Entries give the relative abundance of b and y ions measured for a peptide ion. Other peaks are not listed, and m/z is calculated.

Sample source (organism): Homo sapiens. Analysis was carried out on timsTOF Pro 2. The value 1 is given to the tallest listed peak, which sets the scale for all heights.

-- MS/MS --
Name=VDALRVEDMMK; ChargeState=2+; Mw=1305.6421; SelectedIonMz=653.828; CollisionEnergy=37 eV
Peak m/z;height;assignment
898.463;1.00;b8+
409.194;0.89;y3+
555.325;0.84;b5+
278.153;0.82;y2+
524.221;0.54;y4+
1029.503;0.45;b9+
1207.581;0.41;y10+
215.103;0.37;b2+
908.433;0.34;y7+
654.393;0.23;b6+
1092.554;0.19;y9+
783.436;0.13;b7+
1160.544;0.11;b10+
1021.517;0.09;y8+

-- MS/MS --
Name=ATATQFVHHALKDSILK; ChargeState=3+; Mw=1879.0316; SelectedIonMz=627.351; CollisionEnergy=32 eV
Peak m/z;height;assignment
719.372;1.00;b7+
512.811;0.79;y9++
653.357;0.69;b12++
575.340;0.64;y5+
260.197;0.60;y2+
854.481;0.59;y15++
905.005;0.52;y16++
818.962;0.49;y14++
630.875;0.48;y11++
1161.674;0.45;y10+
768.438;0.44;y13++
497.249;0.42;b9++
704.409;0.41;y12++
460.313;0.31;y4+
710.870;0.31;b13++
473.235;0.25;b5+
244.129;0.21;b3+
1024.615;0.21;y9+
1407.811;0.21;y12+
581.341;0.20;y10++
620.304;0.20;b6+
887.556;0.19;y8+
993.490;0.13;b9+
816.519;0.10;y7+
1260.742;0.10;y11+

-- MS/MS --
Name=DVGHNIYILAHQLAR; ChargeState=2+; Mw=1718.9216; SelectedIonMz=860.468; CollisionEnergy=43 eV
Peak m/z;height;assignment
1084.626;1.00;y9+
1311.753;0.93;y11+
523.226;0.72;b5+
695.395;0.57;y6+
636.310;0.55;b6+
799.373;0.52;b7+
1025.542;0.52;b9+
409.183;0.51;b4+
1197.710;0.49;y10+
912.457;0.38;b8+
1233.637;0.34;b11+
921.563;0.11;y8+
624.358;0.10;y5+
808.479;0.10;y7+
1096.579;0.10;b10+

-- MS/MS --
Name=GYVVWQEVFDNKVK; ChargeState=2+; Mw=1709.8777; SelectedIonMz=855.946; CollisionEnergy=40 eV
Peak m/z;height;assignment
320.160;1.00;b3+
221.092;0.76;b2+
488.319;0.46;y4+
603.346;0.45;y5+
419.229;0.38;b4+
750.414;0.37;y6+
1292.663;0.34;y10+
849.483;0.32;y7+
978.525;0.31;y8+
374.276;0.31;y3+
605.308;0.29;b5+
1564.779;0.29;b13+
1106.584;0.28;y9+
862.409;0.21;b7+
1223.573;0.12;b10+
733.367;0.07;b6+
961.478;0.07;b8+
1391.732;0.06;y11+
246.181;0.06;y2+
1490.800;0.06;y12+

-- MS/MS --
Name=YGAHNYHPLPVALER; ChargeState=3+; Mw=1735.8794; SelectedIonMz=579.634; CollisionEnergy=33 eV
Peak m/z;height;assignment
684.404;1.00;y6+
429.188;0.45;b4+
422.180;0.38;b7++
625.309;0.33;b11++
843.353;0.29;b7+
488.283;0.25;y4+
797.488;0.24;y7+
940.406;0.22;b8+
470.707;0.21;b8++
527.249;0.20;b9++
543.231;0.19;b5+
417.246;0.18;y3+
342.706;0.15;y6++
894.541;0.12;y8+
304.162;0.12;y2+
706.294;0.11;b6+
587.351;0.09;y5+
1031.600;0.09;y9+
1308.706;0.04;y11+